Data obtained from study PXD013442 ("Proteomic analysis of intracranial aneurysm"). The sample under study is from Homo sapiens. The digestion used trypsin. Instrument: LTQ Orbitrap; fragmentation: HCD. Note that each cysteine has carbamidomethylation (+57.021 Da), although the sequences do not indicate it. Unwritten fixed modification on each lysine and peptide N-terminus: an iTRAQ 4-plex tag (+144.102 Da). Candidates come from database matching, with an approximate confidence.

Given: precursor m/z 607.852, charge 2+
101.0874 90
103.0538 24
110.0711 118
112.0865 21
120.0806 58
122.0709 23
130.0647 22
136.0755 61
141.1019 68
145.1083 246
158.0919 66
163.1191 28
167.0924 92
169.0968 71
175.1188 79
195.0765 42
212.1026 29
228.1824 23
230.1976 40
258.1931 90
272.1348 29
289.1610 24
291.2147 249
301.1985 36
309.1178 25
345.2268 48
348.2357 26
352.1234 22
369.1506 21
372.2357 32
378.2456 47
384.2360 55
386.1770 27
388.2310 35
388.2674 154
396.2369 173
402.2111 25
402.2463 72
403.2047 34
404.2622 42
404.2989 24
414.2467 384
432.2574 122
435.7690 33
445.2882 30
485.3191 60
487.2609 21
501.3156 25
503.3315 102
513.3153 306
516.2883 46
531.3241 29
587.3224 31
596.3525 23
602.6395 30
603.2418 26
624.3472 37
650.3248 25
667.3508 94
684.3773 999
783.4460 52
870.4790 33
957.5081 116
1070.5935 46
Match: ISSVPAINNR
Probability correct: 99%
Chemical formula: C49[13C]3H91N16[15N]O16
Calculated mass: 1213.6901 Da
Organism: Homo sapiens
Stretches of unproven order: none
Ion assignments:
101.0874 90 n/a
103.0538 24 n/a
110.0711 118 n/a
112.0865 21 Imm-R-NH3
120.0806 58 n/a
122.0709 23 n/a
130.0647 22 n/a
136.0755 61 n/a
141.1019 68 int(PA-CO)
145.1083 246 cleaved tag
158.0919 66 y1-NH3
163.1191 28 n/a
167.0924 92 n/a
169.0968 71 int(PA)
175.1188 79 y1
195.0765 42 n/a
212.1026 29 n/a
228.1824 23 n/a
230.1976 40 a1
258.1931 90 b1
272.1348 29 y2-NH3
289.1610 24 y2
291.2147 249 n/a
301.1985 36 n/a
309.1178 25 n/a
345.2268 48 b2
348.2357 26 n/a
352.1234 22 n/a
369.1506 21 n/a
372.2357 32 n/a
378.2456 47 n/a
384.2360 55 n/a
386.1770 27 y3-NH3
388.2310 35 n/a
388.2674 154 n/a
396.2369 173 n/a
402.2111 25 n/a
402.2463 72 n/a
403.2047 34 y3
404.2622 42 a3
404.2989 24 n/a
414.2467 384 b3-H2O
432.2574 122 b3
435.7690 33 n/a
445.2882 30 n/a
485.3191 60 n/a
487.2609 21 n/a
501.3156 25 n/a
503.3315 102 a4
513.3153 306 b4-H2O
516.2883 46 y4
531.3241 29 b4
587.3224 31 y5
596.3525 23 n/a
602.6395 30 n/a
603.2418 26 n/a
624.3472 37 n/a
650.3248 25 n/a
667.3508 94 y6-NH3
684.3773 999 y6
783.4460 52 y7
870.4790 33 y8
957.5081 116 y9
1070.5935 46 n/a